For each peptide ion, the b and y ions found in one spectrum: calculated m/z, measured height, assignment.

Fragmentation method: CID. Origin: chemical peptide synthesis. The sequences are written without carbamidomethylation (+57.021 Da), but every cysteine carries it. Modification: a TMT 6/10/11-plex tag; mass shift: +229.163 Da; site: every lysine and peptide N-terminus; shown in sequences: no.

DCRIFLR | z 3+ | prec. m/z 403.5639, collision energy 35
175.1190:100 "y1", 331.1681:100 "b3++", 345.1971:3999 "b1", 387.7101:100 "b4++", 432.7473:10000 "y6++"
435.2714:200 "y3", 461.2443:100 "b5++", 517.7864:200 "b6++", 548.3555:100 "y4"

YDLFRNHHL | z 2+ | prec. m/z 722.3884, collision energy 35
269.1608:1071 "y2", 393.2336:833 "b1", 406.2197:357 "y3", 462.7607:238 "b5++", 508.2605:7383 "b2"
519.7822:357 "b6++", 520.2626:595 "y4", 526.2752:119 "y8++", 588.3116:2739 "b7++", 621.3445:952 "b3"
656.8411:10000 "b8++", 676.3638:833 "y5", 768.4130:476 "b4", 823.4322:1071 "y6", 924.5141:1071 "b5"
936.5162:6431 "y7", 1038.5570:952 "b6", 1051.5432:1428 "y8", 1175.6160:2380 "b7"

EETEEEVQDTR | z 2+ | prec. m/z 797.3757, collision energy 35
276.1666:6201 "y2", 359.2128:1000 "b1", 374.1852:200 "y6++", 391.1936:100 "y3", 488.2554:1300 "b2"
519.2521:200 "y4", 589.3031:600 "b3", 618.3206:1801 "y5", 718.3456:1899 "b4", 747.3632:1200 "y6"
847.3882:2100 "b5", 876.4058:1200 "y7", 976.4308:3899 "b6", 1005.4484:400 "y8", 1075.4993:2200 "b7"
1106.4960:1400 "y9", 1203.5579:900 "b8", 1235.5386:800 "y10", 1318.5848:10000 "b9", 1419.6324:300 "b10"

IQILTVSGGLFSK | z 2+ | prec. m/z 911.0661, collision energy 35
343.2543:3101 "b1", 376.2757:1700 "y1", 463.3078:3000 "y2", 471.3128:6401 "b2", 584.3969:6099 "b3"
610.3762:200 "y3", 697.4810:6499 "b4", 723.4603:1400 "y4", 780.4817:4500 "y5", 798.5287:5200 "b5"
837.5032:5298 "y6", 897.5970:2100 "b6", 924.5352:10000 "y7", 984.6291:3000 "b7", 1023.6036:5098 "y8"
1041.6505:800 "b8", 1098.6720:1300 "b9", 1124.6512:7402 "y9", 1211.7561:1801 "b10", 1237.7354:6299 "y10"
1350.8195:2600 "y11", 1358.8245:1400 "b11", 1445.8566:700 "b12", 1478.8781:3601 "y12"